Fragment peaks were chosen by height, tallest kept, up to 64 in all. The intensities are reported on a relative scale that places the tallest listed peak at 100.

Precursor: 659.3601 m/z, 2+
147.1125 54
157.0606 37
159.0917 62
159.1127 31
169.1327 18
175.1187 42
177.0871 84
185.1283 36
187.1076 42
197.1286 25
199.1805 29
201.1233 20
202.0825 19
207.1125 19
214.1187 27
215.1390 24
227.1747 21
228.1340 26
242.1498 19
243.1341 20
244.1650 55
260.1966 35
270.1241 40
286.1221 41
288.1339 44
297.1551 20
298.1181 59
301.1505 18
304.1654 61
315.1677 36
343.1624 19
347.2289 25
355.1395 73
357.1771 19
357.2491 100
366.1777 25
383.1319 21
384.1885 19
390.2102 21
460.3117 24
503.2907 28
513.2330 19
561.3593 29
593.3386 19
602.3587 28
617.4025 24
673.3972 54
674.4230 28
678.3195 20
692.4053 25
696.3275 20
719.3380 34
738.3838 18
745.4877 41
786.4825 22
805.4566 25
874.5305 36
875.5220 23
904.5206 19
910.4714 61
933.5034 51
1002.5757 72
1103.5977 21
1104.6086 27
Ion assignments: y1 = 147.1125, y2 = 260.1966, y3 = 347.2289, y4 = 460.3117, y7 = 805.4566, y8 = 904.5206, b2 = 228.1340, b3 = 343.1624, a3 = 315.1677
Possible sequences:
* INDAVECLLSLK (0.90)
Calculated monoisotopic mass: 1316.7010 Da; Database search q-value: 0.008; Observed mass: 1316.706 Da; Order taken from the database: I1-N2, E6-L8

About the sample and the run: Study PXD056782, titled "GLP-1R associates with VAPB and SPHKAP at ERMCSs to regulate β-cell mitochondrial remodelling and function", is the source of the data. Derived from Rattus norvegicus. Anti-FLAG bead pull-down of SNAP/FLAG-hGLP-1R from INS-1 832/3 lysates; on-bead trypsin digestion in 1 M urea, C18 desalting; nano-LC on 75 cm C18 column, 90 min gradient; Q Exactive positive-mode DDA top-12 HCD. Conditions of this sample: material: beta cell line (insulinoma cells); extract: anti-FLAG co-immunoprecipitate, on-bead tryptic digest. The digesting enzyme was trypsin. Peptides were fragmented with HCD and the spectra were recorded on Q Exactive.